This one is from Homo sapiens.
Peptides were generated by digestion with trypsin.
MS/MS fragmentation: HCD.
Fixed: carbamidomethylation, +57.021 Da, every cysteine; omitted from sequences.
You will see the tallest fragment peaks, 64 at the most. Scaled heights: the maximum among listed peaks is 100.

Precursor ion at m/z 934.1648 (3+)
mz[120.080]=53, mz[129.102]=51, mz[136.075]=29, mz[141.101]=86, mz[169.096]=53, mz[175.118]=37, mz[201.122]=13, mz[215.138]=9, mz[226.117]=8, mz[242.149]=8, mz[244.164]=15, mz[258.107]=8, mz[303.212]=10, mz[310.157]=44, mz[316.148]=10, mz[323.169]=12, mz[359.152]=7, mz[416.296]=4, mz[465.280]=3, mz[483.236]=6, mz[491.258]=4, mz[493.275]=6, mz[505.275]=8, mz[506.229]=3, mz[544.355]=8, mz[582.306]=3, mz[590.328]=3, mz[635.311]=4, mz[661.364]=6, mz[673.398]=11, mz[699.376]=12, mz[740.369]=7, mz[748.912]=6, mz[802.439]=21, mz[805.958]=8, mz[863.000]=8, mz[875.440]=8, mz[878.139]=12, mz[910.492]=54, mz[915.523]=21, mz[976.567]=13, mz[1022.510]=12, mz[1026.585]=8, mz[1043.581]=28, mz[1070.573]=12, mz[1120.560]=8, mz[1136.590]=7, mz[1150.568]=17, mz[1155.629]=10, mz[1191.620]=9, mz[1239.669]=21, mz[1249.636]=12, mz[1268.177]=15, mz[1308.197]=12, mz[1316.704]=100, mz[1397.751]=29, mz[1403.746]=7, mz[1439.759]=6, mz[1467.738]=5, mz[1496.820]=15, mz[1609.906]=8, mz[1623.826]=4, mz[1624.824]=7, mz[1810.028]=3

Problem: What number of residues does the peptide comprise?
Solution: Its length is 25 residues.

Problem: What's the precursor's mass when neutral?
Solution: From (m/z − 1.00728) × 3 we get 2799.473 Da.

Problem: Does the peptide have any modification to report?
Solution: Yes, specifically biotinylation on K17.

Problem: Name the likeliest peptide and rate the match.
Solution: APPGPAGLSGGESLLVK(+226.08)QIEEQIKR
Posterior probability: 90%

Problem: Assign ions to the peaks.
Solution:
175.118,y1
303.212,y2
416.296,y3
544.355,y4
673.398,y5
802.439,y6
915.523,y7
1043.581,y8
1397.751,y9
699.376,y9++
1496.820,y10
748.912,y10++
1609.906,y11
1810.028,y13
1070.573,y17++
1155.629,y19++
1239.669,y21++
1268.177,y22++
1316.704,y23++
878.139,y23+++
910.492,y24+++
169.096,b2
323.169,b4
491.258,b6
661.364,b8
1403.746,b16
1249.636,b23++
1308.197,y23-NH3++
1120.560,b21-NH3++
141.101,a2
201.122,int LS
226.117,int GPA
242.149,int QI
258.107,int EQ
483.236,int K(+226.08)Q
493.275,int PGPAGL
582.306,int VK(+226.08)Q